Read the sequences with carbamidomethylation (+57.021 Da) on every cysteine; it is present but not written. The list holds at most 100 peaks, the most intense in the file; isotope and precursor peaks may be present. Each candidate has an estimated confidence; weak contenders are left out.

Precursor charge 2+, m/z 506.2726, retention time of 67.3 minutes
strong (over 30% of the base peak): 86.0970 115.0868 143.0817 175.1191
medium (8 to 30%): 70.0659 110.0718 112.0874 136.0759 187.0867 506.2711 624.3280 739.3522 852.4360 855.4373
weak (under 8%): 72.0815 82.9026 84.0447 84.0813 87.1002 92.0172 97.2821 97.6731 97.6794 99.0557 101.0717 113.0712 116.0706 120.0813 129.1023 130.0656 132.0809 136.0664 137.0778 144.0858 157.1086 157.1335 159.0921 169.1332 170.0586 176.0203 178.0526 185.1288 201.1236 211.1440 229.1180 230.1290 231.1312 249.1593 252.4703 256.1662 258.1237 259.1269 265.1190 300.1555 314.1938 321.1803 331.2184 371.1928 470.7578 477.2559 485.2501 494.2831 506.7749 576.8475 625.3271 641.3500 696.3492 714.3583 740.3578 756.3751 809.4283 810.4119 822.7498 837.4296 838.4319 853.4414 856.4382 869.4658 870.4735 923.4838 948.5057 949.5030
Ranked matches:
- AALDFYRR [99%]
Precursor error: +0.9 ppm; Matched intensity: 75%; Cleavages seen: 7 of 7; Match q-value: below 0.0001; Neutral mass: 1010.531 Da
Interpreted peaks:
86.0970: imm(L/I)
87.1002: imm(L/I) isotope
112.0874: imm(R-NH3)
115.0868: a2
120.0813: imm(F)
136.0759: imm(Y)
137.0778: imm(Y) isotope
143.0817: b2
144.0858: b2 isotope
157.1086: y1-H2O
157.1335: int. AL-CO
175.1191: y1
185.1288: int. AL
201.1236: int. LD-CO
229.1180: int. LD
256.1662: b3
300.1555: int. ALD
314.1938: y2-NH3
321.1803: y4^2+
331.2184: y2
371.1928: b4
470.7578: y7^2+
477.2559: y3-NH3
494.2831: y3
506.2711: prec^2+
506.7749: prec^2+ isotope
624.3280: y4-NH3
625.3271: y4-NH3 isotope
641.3500: y4
739.3522: y5-NH3
740.3578: y5-NH3 isotope
756.3751: y5
809.4283: a7
837.4296: b7
838.4319: b7 isotope
852.4360: y6-NH3
853.4414: y6-NH3 isotope
869.4658: y6
870.4735: y6 isotope
923.4838: y7-NH3

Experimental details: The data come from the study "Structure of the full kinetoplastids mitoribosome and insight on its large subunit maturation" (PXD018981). Organisms in this study: Leishmania tarentolae and Trypanosoma cruzi cruzi. Proteolysis: trypsin. The measurements used Q Exactive as the mass spectrometer and HCD for fragmentation.